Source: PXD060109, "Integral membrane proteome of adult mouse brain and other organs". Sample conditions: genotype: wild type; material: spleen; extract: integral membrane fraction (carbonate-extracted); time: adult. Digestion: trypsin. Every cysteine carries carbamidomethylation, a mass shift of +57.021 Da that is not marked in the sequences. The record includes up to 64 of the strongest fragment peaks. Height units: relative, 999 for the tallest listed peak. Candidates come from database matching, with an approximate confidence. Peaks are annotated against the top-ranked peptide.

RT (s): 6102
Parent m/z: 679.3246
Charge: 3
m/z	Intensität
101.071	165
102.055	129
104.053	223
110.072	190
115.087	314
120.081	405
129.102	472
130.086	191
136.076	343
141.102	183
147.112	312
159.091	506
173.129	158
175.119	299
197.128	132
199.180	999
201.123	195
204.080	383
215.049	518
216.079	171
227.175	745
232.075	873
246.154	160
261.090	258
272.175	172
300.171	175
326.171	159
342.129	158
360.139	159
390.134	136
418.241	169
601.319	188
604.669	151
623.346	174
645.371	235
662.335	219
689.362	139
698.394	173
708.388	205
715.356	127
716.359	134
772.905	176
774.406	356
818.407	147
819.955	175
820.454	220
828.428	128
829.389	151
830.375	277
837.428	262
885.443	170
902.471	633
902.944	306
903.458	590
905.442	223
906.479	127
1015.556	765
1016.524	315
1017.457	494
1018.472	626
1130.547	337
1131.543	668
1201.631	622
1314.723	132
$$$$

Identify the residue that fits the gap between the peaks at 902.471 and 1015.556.
The spacing of 113.085 matches leucine or isoleucine (L/I), whose residue mass is 113.084.

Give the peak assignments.
  101.07 imm(Q)
  102.06 imm(E)
  104.05 imm(M)
  129.10 y(1)-H2O
  130.09 y(1)-NH3
  147.11 y(1)
  159.09 imm(W)
  204.08 a(2)
  232.08 b(2)
  342.13 int. EET-H2O
  360.14 int. EET
  390.13 int. MEE
  418.24 y(3)
  601.32 y(9)++
  645.37 y(5)
  708.39 y(11)++
  772.91 y(12)++
  774.41 y(6)
  828.43 y(13)-H2O++
  837.43 y(13)++
  885.44 y(7)-NH3
  902.47 y(7)
  902.94 y(14)++
  1015.56 y(8)
  1201.63 y(9)
  1314.72 y(10)

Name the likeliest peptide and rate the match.
1. ACMEETLWLQENIRDK (confident)

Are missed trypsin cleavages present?
1 altogether: after R14.

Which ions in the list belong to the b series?
b2.

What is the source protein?
Integrin alpha-6 (Itga6, Q61739), residues 561 to 576 (shared; other genes: 1).

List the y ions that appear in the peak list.
y1, y3, y5, y6, y7, y8, y9, y10, y11, y12, y13 and y14.